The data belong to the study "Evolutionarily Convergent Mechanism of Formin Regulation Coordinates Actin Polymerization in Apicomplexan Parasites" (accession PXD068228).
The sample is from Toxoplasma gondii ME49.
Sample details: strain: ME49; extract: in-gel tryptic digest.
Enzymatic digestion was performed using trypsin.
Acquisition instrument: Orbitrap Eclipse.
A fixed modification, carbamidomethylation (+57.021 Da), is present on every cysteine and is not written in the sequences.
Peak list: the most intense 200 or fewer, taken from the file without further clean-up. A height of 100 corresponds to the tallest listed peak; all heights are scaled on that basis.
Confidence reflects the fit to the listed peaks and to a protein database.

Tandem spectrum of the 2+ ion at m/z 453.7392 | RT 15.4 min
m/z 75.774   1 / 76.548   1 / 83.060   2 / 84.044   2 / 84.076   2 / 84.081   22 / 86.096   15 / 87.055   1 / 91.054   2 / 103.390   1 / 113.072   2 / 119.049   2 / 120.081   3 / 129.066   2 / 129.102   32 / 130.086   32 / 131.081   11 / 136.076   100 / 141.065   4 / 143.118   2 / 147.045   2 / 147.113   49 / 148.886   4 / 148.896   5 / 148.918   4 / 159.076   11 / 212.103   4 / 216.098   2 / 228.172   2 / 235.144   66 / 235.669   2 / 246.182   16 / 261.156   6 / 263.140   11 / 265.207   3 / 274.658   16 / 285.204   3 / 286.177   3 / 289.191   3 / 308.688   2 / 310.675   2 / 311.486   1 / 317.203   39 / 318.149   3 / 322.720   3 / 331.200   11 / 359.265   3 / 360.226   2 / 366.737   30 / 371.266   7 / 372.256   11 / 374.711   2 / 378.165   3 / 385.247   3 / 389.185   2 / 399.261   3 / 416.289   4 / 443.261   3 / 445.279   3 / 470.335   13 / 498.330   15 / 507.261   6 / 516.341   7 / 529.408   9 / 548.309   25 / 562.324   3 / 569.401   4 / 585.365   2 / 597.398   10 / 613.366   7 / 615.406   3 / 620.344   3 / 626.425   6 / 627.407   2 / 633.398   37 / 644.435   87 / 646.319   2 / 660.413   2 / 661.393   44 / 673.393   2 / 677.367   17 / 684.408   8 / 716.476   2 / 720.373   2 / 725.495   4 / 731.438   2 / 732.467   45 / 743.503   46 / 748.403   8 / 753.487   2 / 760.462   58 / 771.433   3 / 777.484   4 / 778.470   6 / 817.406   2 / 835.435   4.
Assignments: 147.113 [y1 +K], 261.156 [y2 +N], 360.226 [y3 +V], 507.261 [y4 +M[+15.9949]], 620.344 [y5 +L], 310.675 [y5^2], 677.367 [y6 +G], 748.403 [y7 +A], 835.435 [y8 +S], 159.076 [b2 +AS], 646.319 [b7], 129.102 [y1-H2O], 130.086 [y1-NH3], 443.261 [y4-CH4SO], 613.366 [y6-CH4SO], 684.408 [y7-CH4SO], 771.433 [y8-CH4SO], 141.065 [b2-H2O], 212.103 [b3-H2O], 131.081 [a2], 84.081 [imm K-NH3], 86.096 [imm L/I], 87.055 [imm N]
Peptide: ASAGLM[+15.9949]VNK [99%]
Mods: oxidation on M6 | Chemical formula: C37H67N11O13S | Theoretical neutral mass: 905.4641 Da | Precursor mass error: -0.2 ppm | Intensity explained: 23% | Protein's organism: Toxoplasma gondii | Measured neutral mass: 905.464 Da